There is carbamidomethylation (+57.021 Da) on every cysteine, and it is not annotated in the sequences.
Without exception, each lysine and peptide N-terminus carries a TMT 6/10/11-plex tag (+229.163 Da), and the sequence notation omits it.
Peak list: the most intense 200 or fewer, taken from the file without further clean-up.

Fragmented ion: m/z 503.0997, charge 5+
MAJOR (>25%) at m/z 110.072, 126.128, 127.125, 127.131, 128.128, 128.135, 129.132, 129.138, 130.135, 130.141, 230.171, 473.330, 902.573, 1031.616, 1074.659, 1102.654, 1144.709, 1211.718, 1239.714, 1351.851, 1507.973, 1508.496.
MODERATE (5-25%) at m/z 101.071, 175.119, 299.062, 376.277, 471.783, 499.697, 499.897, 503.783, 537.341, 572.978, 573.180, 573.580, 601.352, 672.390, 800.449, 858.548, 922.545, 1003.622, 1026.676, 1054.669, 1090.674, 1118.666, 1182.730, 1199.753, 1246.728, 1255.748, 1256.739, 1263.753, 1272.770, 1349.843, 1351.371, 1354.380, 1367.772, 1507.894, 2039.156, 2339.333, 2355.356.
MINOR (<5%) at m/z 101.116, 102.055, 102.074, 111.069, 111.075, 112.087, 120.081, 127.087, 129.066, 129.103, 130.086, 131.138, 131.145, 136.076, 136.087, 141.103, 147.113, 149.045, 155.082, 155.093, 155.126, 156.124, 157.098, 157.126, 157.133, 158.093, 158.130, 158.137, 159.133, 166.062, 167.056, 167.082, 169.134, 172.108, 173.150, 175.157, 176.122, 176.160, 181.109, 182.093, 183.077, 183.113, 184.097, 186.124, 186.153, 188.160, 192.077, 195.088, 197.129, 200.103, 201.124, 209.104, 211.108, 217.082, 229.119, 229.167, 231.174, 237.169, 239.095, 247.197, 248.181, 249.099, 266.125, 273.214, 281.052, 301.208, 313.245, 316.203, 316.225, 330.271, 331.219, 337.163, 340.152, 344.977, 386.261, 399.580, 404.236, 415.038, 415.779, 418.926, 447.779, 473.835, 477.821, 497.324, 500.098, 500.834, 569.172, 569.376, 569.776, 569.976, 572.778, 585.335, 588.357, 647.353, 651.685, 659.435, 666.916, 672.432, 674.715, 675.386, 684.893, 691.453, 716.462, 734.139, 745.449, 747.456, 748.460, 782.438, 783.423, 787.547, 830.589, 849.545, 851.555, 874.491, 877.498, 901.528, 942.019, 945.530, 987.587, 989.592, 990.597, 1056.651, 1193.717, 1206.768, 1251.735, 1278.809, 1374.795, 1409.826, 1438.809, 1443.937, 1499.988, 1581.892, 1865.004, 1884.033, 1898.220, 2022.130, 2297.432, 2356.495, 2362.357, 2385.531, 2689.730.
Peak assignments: y1 +K (376.277); y2 +P (473.330); y2++ (237.169); y3 +D (588.357); y5++ +QK (537.341); y6 +A (1144.709); y7 +Q (1272.770); y8 +H (1409.826); b1 +T (331.219); b3 +VK (787.547); b4 +D (902.573); b5 +E (1031.616); b6 +A (1102.654); b7 +H (1239.714); b8 +Q (1367.772); b9 +A (1438.809); b12 +QKD (2039.156); y5-NH3 (1056.651); y7-NH3 (1255.748); b8-H2O++ (675.386); b12-NH3 (2022.130); a5 (1003.622); a6 (1074.659); a7 (1211.718); precursor-NH3^5 (499.697); internal QA-CO (172.108); internal AH-CO (181.109); internal QA (200.103); internal AH (209.104); internal HQ (266.125); internal AHQ (337.163); internal QKD (601.352); internal AQKD (672.390); imm. Q (101.071); imm. E (102.055); imm. H (110.072); cleaved tag (230.171); tag reporter (126.128); tag reporter (127.125); tag reporter (127.131); tag reporter (128.128); tag reporter (128.135); tag reporter (129.132); tag reporter (129.138); tag reporter (130.135); tag reporter (130.141); tag reporter (131.138); tag reporter (131.145); imm. Q iso1 (102.074); imm. H iso1 (111.075); cleaved tag iso1 (231.174); precursor-NH3^5 iso1 (499.897); precursor-NH3^5 iso2 (500.098)
Shortlist: {"TVKDEAHQAQKDPK": "99%"}
Modifications: only the fixed ones | Calculated monoisotopic mass: 2510.4628 Da | Precursor mass error: -0.3 ppm | Protein match: Serine/threonine-protein phosphatase 2A 56 kDa regulatory subunit gamma isoform (PPP2R5C, Q13362) | Protein's organism: Homo sapiens | Stretches of unproven order: V2-K3, Q10-K11

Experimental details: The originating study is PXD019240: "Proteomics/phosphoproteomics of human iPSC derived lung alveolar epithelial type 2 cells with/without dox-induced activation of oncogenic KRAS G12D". The sample was taken from Homo sapiens. Conditions of this sample: strain: iPSC line with NKX2-1 GFP and SFTPC tdTomato reporters; material: iPSC-derived alveolar epithelial type 2 cells; genotype: doxycycline-inducible KRAS G12D in AAVS1; extract: whole proteome; tmt mix: doxycycline vs vehicle. Digested with trypsin. Source instrument: Q Exactive HF-X. Charge deconvolution was applied to those fragments whose charge was readable.